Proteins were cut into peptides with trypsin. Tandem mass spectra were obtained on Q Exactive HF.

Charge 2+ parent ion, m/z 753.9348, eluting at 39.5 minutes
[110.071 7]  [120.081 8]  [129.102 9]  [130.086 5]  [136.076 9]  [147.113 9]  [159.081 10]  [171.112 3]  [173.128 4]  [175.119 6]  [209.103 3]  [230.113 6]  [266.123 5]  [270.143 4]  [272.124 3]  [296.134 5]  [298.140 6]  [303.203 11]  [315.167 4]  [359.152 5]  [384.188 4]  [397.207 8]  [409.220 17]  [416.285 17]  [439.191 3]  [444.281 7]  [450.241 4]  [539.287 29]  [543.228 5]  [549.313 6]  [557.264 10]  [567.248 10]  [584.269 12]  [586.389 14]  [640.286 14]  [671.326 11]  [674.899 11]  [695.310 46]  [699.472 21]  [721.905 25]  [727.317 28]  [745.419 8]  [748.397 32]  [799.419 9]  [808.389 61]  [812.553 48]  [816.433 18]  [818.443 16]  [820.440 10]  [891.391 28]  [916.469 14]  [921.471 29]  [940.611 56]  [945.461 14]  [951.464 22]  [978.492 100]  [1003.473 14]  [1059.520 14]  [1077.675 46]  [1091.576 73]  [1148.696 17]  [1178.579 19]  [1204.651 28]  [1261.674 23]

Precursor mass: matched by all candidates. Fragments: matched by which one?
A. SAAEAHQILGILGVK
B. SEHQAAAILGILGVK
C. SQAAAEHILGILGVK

A
In terms of matched b and y ions, the counts are 20 for A, 13 for B and 13 for C.

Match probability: 99%
Labelled peaks:
* 110.071 = immonium H
* 129.102 = y1-H2O+
* 130.086 = y1-NH3+
* 147.113 = y1+
* 171.112 = internal-LG
* 209.103 = internal-AH
* 230.113 = b3+
* 266.123 = internal-HQ
* 272.124 = internal-AAE
* 303.203 = y3+
* 359.152 = b4+
* 416.285 = y4+
* 450.241 = internal-AHQI
* 567.248 = b6+
* 586.389 = y6+
* 674.899 = y13++
* 695.310 = b7+
* 699.472 = y7+
* 745.419 = precursor-NH3++
* 808.389 = b8+
* 812.553 = y8+
* 921.471 = b9+
* 940.611 = y9+
* 978.492 = b10+
* 1077.675 = y10+
* 1091.576 = b11+
* 1148.696 = y11+
* 1204.651 = b12+
* 1261.674 = b13+